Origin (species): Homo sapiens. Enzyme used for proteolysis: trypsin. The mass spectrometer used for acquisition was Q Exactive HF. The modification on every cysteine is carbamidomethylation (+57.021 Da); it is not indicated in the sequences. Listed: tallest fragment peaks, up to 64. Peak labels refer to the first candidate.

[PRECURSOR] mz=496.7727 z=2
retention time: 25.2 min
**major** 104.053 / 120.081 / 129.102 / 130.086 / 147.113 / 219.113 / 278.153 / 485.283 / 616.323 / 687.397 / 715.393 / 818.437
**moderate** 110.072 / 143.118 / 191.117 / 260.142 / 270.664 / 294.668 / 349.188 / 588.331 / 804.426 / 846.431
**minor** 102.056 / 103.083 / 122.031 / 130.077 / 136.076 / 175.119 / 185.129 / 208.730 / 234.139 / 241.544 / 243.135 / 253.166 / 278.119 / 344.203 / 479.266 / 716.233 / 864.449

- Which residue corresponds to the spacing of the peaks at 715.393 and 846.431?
  Observed difference: 131.038. Matching residue: methionine (M). Residue mass: 131.040.

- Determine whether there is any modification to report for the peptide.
  None.

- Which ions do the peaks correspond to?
  147.113	y1
278.153	y2
485.283	b4
616.323	b5
715.393	b6
846.431	b7
129.102	y1-H2O
130.086	y1-NH3
260.142	y2-H2O
253.166	b2-NH3
234.139	b4-H2O²⁺
588.331	a5
687.397	a6
818.437	a7
104.053	imm M

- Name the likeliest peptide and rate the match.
  - LRSQMVMK [fairly high, 95%]